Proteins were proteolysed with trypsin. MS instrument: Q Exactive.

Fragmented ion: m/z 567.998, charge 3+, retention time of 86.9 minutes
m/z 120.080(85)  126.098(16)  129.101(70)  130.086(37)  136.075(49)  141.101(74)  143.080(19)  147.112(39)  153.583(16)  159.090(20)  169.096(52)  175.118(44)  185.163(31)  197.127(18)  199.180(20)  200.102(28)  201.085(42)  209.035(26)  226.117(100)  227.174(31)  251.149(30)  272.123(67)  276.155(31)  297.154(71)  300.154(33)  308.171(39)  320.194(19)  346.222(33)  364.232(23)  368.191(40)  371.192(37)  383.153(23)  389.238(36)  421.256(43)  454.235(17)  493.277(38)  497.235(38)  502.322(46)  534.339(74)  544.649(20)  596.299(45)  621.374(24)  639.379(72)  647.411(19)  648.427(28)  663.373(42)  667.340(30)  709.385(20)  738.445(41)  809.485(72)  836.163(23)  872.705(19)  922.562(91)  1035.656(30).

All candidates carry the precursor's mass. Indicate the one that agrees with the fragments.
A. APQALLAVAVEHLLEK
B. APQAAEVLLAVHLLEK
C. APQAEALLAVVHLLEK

B
The matched b and y ions number 9 for A, 14 for B and 11 for C.

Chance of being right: 0.99
Fragment assignments:
y(1) 147.112
y(2) 276.155
y(3) 389.238
y(4) 502.322
y(5) 639.379
y(5) 2+ 320.194
y(6) 738.445
y(7) 809.485
y(8) 922.562
y(9) 1035.656
b(2) 169.096
b(3) 297.154
b(4) 368.191
b(7) 667.340
y(1)-H2O 129.101
y(1)-NH3 130.086
y(5)-H2O 621.374
a(2) 141.101
int. AAE 272.123
int. AEV 300.154
int. AVH 308.171
int. HLL 364.232
int. AAEV 371.192
int. LAVH 421.256
int. HLLE 493.277
int. PQAAE 497.235
int. PQAAEV 596.299